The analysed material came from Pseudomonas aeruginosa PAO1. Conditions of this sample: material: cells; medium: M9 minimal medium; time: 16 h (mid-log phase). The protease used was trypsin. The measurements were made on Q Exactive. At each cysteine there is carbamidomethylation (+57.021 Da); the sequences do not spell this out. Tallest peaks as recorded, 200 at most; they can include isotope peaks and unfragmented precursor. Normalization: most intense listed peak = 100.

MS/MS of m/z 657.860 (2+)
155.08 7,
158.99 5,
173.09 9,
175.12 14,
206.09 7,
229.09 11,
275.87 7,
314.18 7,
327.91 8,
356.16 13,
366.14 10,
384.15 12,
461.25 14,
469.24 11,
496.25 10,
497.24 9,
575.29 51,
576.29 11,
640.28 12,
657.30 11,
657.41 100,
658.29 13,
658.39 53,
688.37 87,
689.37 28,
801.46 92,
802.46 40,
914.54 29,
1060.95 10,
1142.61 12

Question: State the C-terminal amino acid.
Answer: R (arginine).

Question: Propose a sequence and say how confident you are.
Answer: ATGGNILLNTQGR
Certainty: 99%

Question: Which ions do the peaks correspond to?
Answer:
* 801.46 = y7
* 688.37 = y6
* 575.29 = y5
* 802.46 = y7 iso1
* 914.54 = y8
* 689.37 = y6 iso1
* 461.25 = y4
* 175.12 = y1
* 384.15 = b5-NH3
* 1142.61 = y11
* 576.29 = y5 iso1
* 229.09 = int GGN
* 496.25 = b6-H2O
* 173.09 = b2
* 497.24 = b6-NH3
* 155.08 = b2-H2O